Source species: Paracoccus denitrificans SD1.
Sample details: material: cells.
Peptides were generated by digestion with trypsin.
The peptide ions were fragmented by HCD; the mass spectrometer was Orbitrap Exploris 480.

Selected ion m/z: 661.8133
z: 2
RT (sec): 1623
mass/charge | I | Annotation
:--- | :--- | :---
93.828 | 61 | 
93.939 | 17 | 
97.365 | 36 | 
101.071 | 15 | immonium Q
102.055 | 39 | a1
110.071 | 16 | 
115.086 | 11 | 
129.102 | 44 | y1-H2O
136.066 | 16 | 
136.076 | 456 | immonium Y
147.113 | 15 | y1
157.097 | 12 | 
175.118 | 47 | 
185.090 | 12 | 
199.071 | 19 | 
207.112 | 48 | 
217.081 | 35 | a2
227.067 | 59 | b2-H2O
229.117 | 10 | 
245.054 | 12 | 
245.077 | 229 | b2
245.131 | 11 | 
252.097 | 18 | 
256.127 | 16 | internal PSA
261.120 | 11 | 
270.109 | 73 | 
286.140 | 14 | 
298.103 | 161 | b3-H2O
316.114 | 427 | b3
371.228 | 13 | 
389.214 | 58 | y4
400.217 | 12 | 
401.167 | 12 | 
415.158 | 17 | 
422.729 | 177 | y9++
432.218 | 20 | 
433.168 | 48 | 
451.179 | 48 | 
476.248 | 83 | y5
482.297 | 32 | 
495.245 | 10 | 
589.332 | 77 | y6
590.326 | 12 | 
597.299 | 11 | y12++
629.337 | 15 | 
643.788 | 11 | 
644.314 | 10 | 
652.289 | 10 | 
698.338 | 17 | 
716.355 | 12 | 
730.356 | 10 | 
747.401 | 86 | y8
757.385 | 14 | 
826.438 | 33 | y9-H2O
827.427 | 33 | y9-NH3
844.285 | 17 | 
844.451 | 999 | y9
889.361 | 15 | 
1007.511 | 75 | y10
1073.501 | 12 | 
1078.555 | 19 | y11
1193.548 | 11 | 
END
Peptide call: EDAYPSALSGGQK 99%
Modified residues: none
Chemical formula: C56H87N15O22
Calculated mass: 1321.6150 Da
Precursor error: -2.2 ppm
Backbone bonds with an ion: 9 of 12
From protein: Amino acid ABC transporter ATP-binding protein, PAAT family (Pden_1150, A1B164)
Taxon: Paracoccus denitrificans
Neutral mass: 1321.612 Da
Order not shown by the fragments: S6-A7, G10-Q12